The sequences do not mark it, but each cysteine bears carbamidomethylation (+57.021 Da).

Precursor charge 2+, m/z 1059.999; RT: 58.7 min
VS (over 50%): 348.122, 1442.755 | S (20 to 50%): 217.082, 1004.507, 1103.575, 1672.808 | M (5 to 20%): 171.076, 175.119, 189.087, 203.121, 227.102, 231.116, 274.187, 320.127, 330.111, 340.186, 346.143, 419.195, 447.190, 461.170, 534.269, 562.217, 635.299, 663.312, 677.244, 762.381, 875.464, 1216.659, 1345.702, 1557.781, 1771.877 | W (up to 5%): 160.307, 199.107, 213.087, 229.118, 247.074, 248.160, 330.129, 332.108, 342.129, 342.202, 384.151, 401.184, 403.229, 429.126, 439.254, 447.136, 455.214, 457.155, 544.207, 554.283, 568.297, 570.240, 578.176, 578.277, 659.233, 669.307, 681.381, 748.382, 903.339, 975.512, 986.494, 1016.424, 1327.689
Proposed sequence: TDMVDDPELVELVEMEVR (99%)
Modifications: none; Chemical formula: C89H147N21O34S2; Monoisotopic mass: 2117.9861 Da; Protein: Elongation factor Tu (tuf, B5Y989); Location: 138-155; Taxon: Coprothermobacter proteolyticus; Measured neutral mass: 2117.983 Da; Residues whose order the peaks leave open: T1-D2
Assigned peaks:
1442.755,y12
348.122,b3
217.082,b2
1004.507,y8
1672.808,y14
1103.575,y9
1557.781,y13
663.312,y5
1216.659,y10
875.464,y7
274.187,y2
762.381,y6
227.102,internal PE
534.269,y4
340.186,internal PEL
203.121,internal MV-CO
175.119,y1
346.143,internal DMV
461.170,internal DMVD
1345.702,y11
231.116,internal MV
447.190,b4
419.195,a4
189.087,a2
1771.877,y15
330.111,b3-H2O
320.127,a3
677.244,b6
562.217,b5
247.074,internal DM
330.129,internal VDD
403.229,y3
439.254,internal PELV
199.107,internal PE-CO
342.129,internal DPE
659.233,b6-H2O
1016.424,b9
342.202,internal ELV
903.339,b8
457.155,internal DDPE
568.297,internal PELVE
455.214,internal DPEL
681.381,internal PELVEL
1327.689,y11-H2O
229.118,internal VE
213.087,internal DP
544.207,b5-H2O
986.494,y8-H2O

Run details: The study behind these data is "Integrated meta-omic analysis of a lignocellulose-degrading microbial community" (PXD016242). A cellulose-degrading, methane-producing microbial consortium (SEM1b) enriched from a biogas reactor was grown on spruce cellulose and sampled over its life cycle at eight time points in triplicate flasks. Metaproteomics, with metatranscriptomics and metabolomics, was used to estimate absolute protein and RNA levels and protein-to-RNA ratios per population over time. Conditions of this sample: organism: SEM1b microbial consortium (Ruminiclostridium thermocellum, Coprothermobacter proteolyticus, Methanothermobacter thermautotrophicus and others); material: cells from culture; medium: spruce cellulose medium; time: 13 h. The protease used was trypsin. Mass spectrometer Q Exactive, fragmentation HCD.